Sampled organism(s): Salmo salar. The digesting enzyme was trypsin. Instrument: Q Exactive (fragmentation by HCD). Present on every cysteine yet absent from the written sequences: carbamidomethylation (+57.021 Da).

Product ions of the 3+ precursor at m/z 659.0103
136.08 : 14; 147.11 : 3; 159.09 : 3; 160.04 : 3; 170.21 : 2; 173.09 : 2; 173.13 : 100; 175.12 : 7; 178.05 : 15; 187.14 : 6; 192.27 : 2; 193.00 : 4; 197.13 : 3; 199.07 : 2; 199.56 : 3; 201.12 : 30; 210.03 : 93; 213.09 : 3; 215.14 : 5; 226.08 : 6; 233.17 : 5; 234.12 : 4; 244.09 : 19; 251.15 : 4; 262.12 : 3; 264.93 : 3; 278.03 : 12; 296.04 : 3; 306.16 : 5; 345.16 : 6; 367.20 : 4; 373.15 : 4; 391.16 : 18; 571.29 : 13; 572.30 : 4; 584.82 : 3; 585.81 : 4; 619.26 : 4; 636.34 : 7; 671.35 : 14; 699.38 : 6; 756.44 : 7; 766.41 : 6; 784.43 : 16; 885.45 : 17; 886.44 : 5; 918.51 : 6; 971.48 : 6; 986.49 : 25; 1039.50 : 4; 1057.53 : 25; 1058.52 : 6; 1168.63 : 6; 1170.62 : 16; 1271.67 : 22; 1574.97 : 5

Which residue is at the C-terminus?
It is lysine (K).

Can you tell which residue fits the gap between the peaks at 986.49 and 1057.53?
The gap amounts to 71.04; the matching residue is alanine (A) at residue mass 71.04.

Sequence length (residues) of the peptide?
Residue count: 18.

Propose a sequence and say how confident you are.
TVENFITLATGEKGFGYK (0.99)

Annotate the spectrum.
147.11 y(1)+; 367.20 y(3)+; 571.29 y(5)+; 699.38 y(6)+; 885.45 y(8)+; 986.49 y(9)+; 1057.53 y(10)+; 1170.62 y(11)+; 585.81 y(11)++; 1271.67 y(12)+; 636.34 y(12)++; 766.41 y(14)++; 201.12 b(2)+; 173.13 a(2)+; 173.09 internal-AT; 187.14 internal-IT-CO; 197.13 internal-IT-H2O; 215.14 internal-IT; 226.08 internal-EN-H2O; 234.12 internal-NF-CO; 244.09 internal-EN; 262.12 internal-NF; 373.15 internal-ENF-H2O; 391.16 internal-ENF; 136.08 Imm-Y

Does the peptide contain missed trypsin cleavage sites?
The count is 1, after K13.

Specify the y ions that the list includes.
y1, y3, y5, y6, y8, y9, y10, y11, y12 and y14.

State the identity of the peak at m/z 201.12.
The peak at m/z 201.12 is b(2)+: the first 2 residues (TV), charge 1+.

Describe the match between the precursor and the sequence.
Referenced to the computed m/z of 659.0106, the error is -0.4 ppm.